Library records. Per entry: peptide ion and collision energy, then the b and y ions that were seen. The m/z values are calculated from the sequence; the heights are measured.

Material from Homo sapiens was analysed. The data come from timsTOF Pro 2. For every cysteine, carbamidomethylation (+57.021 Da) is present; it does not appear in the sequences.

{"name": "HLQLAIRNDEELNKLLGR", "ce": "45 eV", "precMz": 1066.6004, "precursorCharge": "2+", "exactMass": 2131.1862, "productMz": [676.414,813.531,942.573,1061.585,1071.616,1190.628], "relInt": [60,100,31,29,91,94], "ion": ["b_6","y_7","y_8","b_9","y_9","b_10"]}

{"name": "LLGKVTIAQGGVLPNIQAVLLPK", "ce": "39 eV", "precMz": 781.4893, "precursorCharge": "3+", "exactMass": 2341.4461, "productMz": [244.166,284.197,357.250,363.250,398.768,412.292,441.295,462.797,470.334,491.308,498.316,511.360,519.819,546.842,569.353,569.402,603.384,612.408,625.895,640.439,681.429,725.492,768.498,773.969,796.529,809.488,881.582,924.588,981.609,995.625,1038.631,1050.151,1058.646,1092.678,1137.699,1205.762,1250.783,1304.830,1347.836,1361.851,1418.873], "relInt": [30,19,41,19,13,12,14,23,8,36,19,21,42,88,8,4,50,24,19,31,14,25,27,14,18,8,39,4,13,4,40,19,4,100,34,18,28,11,17,17,13], "ion": ["y_2","b_3","y_3","b_7(2+)","b_8(2+)","b_4","y_8(2+)","b_9(2+)","y_4","b_10(2+)","y_9(2+)","b_5","b_11(2+)","y_10(2+)","b_12(2+)","y_5","y_11(2+)","b_6","b_13(2+)","y_6","y_13(2+)","b_7","y_7","y_15(2+)","b_8","y_16(2+)","y_8","b_9","b_10","y_9","b_11","b_21(2+)","y_21(2+)","y_10","b_12","y_11","b_13","y_12","b_14","y_13","y_14"]}

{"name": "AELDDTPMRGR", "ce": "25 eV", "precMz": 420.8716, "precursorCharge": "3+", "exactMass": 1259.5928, "productMz": [308.671,359.195,416.708,474.222,519.282,530.764,595.285,616.335,717.382], "relInt": [29,73,100,92,5,32,30,26,14], "ion": ["y_5(2+)","y_6(2+)","y_7(2+)","y_8(2+)","y_4","y_9(2+)","y_10(2+)","y_5","y_6"]}

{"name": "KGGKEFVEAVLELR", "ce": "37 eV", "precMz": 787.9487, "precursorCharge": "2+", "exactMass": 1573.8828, "productMz": [186.124,243.145,288.203,371.240,417.246,500.283,530.330,629.398,647.351,700.435,746.420,829.478,875.462,928.546,946.499,1045.568,1075.615,1158.652,1204.657,1287.694,1400.778,1446.795], "relInt": [61,52,41,90,46,90,48,44,87,72,20,69,38,100,44,38,57,49,69,51,48,41], "ion": ["b_2","b_3","y_2","b_4","y_3","b_5","y_4","y_5","b_6","y_6","b_7","y_7","b_8","y_8","b_9","b_10","y_9","b_11","y_10","b_12","b_13","y_13"]}

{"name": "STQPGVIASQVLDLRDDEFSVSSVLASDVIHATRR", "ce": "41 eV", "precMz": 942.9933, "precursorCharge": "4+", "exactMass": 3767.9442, "productMz": [414.198,426.762,570.288,619.852,669.386,753.448,849.468,1036.518,1054.575,1068.568,1511.829], "relInt": [53,80,100,49,92,25,75,90,41,88,22], "ion": ["b_4","y_7(2+)","b_6","y_11(2+)","y_12(2+)","y_6","y_16(2+)","b_19(2+)","y_9","b_11","y_14"]}